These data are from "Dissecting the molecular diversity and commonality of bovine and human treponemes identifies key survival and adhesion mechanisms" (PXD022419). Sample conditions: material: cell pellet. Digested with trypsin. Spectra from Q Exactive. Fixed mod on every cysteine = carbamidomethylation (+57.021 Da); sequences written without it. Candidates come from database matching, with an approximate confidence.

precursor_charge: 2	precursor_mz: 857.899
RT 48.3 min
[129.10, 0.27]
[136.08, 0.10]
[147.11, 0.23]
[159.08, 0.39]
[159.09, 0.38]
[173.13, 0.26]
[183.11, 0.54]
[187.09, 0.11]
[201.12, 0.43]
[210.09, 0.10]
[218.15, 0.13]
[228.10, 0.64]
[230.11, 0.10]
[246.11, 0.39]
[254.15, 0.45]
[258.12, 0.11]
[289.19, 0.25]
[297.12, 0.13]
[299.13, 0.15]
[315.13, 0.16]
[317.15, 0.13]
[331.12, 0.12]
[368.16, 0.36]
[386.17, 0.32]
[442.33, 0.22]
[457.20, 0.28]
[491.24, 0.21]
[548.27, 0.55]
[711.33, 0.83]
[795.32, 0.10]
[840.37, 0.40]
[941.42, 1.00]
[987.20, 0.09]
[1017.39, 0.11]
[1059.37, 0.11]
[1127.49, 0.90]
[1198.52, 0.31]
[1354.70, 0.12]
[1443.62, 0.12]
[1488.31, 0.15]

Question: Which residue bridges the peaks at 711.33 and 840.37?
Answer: It works out to 129.04, which fits glutamate (E) (residue mass 129.04).

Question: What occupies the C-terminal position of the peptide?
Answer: Lysine, i.e. K.

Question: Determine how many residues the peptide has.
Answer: It has 17 residues.

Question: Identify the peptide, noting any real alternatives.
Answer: ISASSAAWTEYGSDAAK
Chance of being right: 99%
Alternative assignments: n/a

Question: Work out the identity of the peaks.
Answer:
y1: 147.11
y2: 218.15
y3: 289.19
y5: 491.24
y6: 548.27
y7: 711.33
y8: 840.37
y9: 941.42
y10: 1127.49
y11: 1198.52
y14: 1443.62
b2: 201.12
y1-H2O: 129.10
b2-H2O: 183.11
b3-H2O: 254.15
a2: 173.13
internal SA: 159.08
internal SAS-H2O: 228.10
internal SAA: 230.11
internal SAS: 246.11
internal AW: 258.12
internal ASSA: 317.15
internal GSDA: 331.12
immonium Y: 136.08
immonium W: 159.09

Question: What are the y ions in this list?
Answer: y1, y2, y3, y5, y6, y7, y8, y9, y10, y11 and y14.

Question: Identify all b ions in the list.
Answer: b2.

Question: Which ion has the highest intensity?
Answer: m/z 941.42 = y9; the last 9 residues (TEYGSDAAK), charge 1+.